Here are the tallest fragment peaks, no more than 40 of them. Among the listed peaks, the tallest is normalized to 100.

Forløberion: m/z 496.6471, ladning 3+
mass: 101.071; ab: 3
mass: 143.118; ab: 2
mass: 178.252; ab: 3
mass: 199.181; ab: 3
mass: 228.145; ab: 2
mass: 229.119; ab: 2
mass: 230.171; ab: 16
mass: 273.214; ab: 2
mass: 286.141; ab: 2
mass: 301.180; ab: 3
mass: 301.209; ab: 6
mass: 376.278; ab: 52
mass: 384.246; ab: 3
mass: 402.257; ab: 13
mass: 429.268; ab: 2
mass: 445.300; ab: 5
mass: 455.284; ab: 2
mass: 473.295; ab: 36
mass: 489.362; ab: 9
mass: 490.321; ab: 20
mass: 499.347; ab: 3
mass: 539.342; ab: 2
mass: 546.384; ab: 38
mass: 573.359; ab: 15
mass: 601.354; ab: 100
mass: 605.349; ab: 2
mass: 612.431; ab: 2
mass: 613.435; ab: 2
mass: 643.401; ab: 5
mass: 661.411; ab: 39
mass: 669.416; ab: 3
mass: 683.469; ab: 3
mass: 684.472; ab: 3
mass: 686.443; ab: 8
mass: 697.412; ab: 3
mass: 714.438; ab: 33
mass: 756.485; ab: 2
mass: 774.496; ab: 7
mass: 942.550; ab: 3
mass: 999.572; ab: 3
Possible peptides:
  [+229.1629]-ATAQLLDGIK[+229.1629] | very high, 99%
Modified residues: a TMT 6/10/11-plex tag on the N-terminus and a TMT 6/10/11-plex tag on K10
Elemental formula: C61[13C]8H120N14[15N]2O19
Error: +4.7 ppm
Explained intensity: 88%
Organism: Desulfitobacterium hafniense
Precursor neutral mass: 1486.919 Da
Explained peaks: Q immonium at 101.071, internal-LD at 229.119, tag ion at 230.171, a1 at 273.214, internal-LDG at 286.141, b1 at 301.209, y1 at 376.278, b2-18 at 384.246, b2 at 402.257, a3 at 445.300, b3-18 at 455.284, b3 at 473.295, y2 at 489.362, y3 at 546.384, a4 at 573.359, b4 at 601.354, y4-18 at 643.401, y4 at 661.411, a5 at 686.443, b5-17 at 697.412, b5 at 714.438, y5-18 at 756.485, y5 at 774.496, b7 at 942.550, b8 at 999.572

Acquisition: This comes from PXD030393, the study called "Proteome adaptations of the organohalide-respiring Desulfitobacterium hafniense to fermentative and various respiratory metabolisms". Organism of origin: Desulfitobacterium hafniense DCB-2. Recorded for this sample: strain: DCB-2; material: cells; extract: OFF-Gel peptide fraction; fraction: 04. The digesting enzyme was trypsin. Run on Orbitrap Fusion Lumos, fragmented with HCD.